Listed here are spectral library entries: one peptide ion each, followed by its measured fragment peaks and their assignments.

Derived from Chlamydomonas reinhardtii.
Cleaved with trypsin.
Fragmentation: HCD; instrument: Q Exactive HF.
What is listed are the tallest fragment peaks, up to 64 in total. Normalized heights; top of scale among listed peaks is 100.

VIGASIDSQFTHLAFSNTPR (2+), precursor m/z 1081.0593
159.0921	37	?
169.1335	21	?
171.1128	33	IG internal
173.1289	33	SI-CO internal
175.1187	100	y1
185.1655	69	a2
201.0873	20	?
201.1230	30	SI internal
204.1334	31	?
213.1599	36	b2
216.0986	49	SQ internal
229.1187	24	ID internal
237.8365	21	?
242.1127	19	?
242.1517	25	IGA internal
244.1079	21	?
251.1498	30	HL internal
255.1469	22	y2-NH3
264.9597	20	?
270.1100	26	?
270.1811	65	b3
272.1712	65	y2
283.1428	21	?
284.1729	23	?
294.1834	26	?
311.1701	52	?
327.1295	23	?
574.2988	42	y5
721.3672	34	y6
792.4025	97	y7
810.5605	26	?
888.4557	28	y8-NH3
905.4828	57	y8
944.7524	23	?
1017.5355	48	?
1042.5504	62	y9
1143.5938	66	y10
1290.6547	50	y11
1318.6135	24	?
1342.7460	26	?
1418.6812	27	?
1485.6134	30	?
1505.7415	62	y13
1620.7657	85	y14
1621.7456	34	?
1820.8397	37	?
1897.2556	34	?
1948.9589	37	y18
Conf.: 0.99

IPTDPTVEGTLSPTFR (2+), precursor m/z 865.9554
120.0807	52	F immonium
129.1021	17	?
136.0757	31	?
141.1022	11	?
147.1125	21	?
155.0810	15	?
157.0970	10	?
157.1332	19	?
159.0910	9	?
167.0820	20	?
169.0974	13	?
171.1126	30	?
173.0922	11	?
173.1292	10	?
175.1188	100	y1
181.0972	37	?
183.0755	10	?
183.1130	11	?
183.1486	10	a2
185.1284	30	?
199.1077	31	?
200.1391	15	?
201.1235	11	?
211.1437	18	b2
212.1019	9	?
213.0870	14	?
215.1390	11	?
217.0811	9	?
227.1022	19	?
243.1340	11	?
258.1084	9	?
268.1651	48	?
270.1096	11	?
271.1400	9	?
272.1728	15	?
280.1652	12	?
286.1416	11	VEG internal
286.1763	10	?
293.9688	9	?
296.1241	22	PTD-H2O internal
314.1339	49	PTD internal
340.1906	11	?
349.1509	11	?
443.1098	9	?
520.2894	12	y4
646.2420	9	?
697.3497	16	?
697.8525	19	?
752.9043	10	?
753.3915	10	?
767.3922	10	?
772.5920	10	?
801.4194	21	?
821.4636	12	y7
845.3690	13	?
878.4779	38	y8
1007.5159	26	y9
1237.6149	13	?
1286.5999	14	?
1304.6786	61	y12
1314.5873	14	?
1404.3247	12	?
1419.7009	11	y13
1528.7002	13	?
Conf.: 0.99

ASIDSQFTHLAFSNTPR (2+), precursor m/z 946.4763
130.0862	12	?
131.0817	20	a2
136.0756	17	?
147.1128	18	?
158.0923	18	y1-NH3
159.0762	26	b2
169.0976	14	?
169.1336	11	?
173.1286	26	SI-CO internal
175.1190	47	y1
183.1492	9	?
187.1438	10	?
197.1287	9	?
201.1240	25	SI internal
203.0651	19	DS internal
212.1398	11	?
213.0887	9	?
215.1399	16	?
216.0985	33	SQ internal
218.1482	9	?
223.1558	11	HL-CO internal
226.1179	14	?
229.1183	23	ID internal
231.1139	10	?
233.1300	11	?
235.0742	18	?
239.1150	16	TH internal
242.1146	10	?
242.1508	11	?
251.1500	16	HL internal
254.1505	22	b3-H2O
255.1448	42	y2-NH3
272.1722	40	y2
304.1759	10	?
316.1494	23	SID internal
331.1252	14	DSQ internal
341.2186	11	?
359.1715	9	?
363.1713	9	?
373.2168	11	y3
386.1833	12	FTH internal
387.1872	25	b4
426.2038	9	?
475.2277	11	?
487.2599	9	y4
521.2341	10	?
554.2627	9	?
574.2936	24	y5
670.3339	9	?
721.3668	37	y6
792.4001	100	y7
905.4888	61	y8
918.4406	9	?
941.4521	10	?
1042.5431	61	y9
1099.5712	14	?
1127.5781	9	?
1143.5908	50	y10
1290.6577	43	y11
1418.7061	12	y12
1419.7306	14	?
1505.7583	13	y13
1603.7848	10	?
1621.7887	17	?
Conf.: 0.99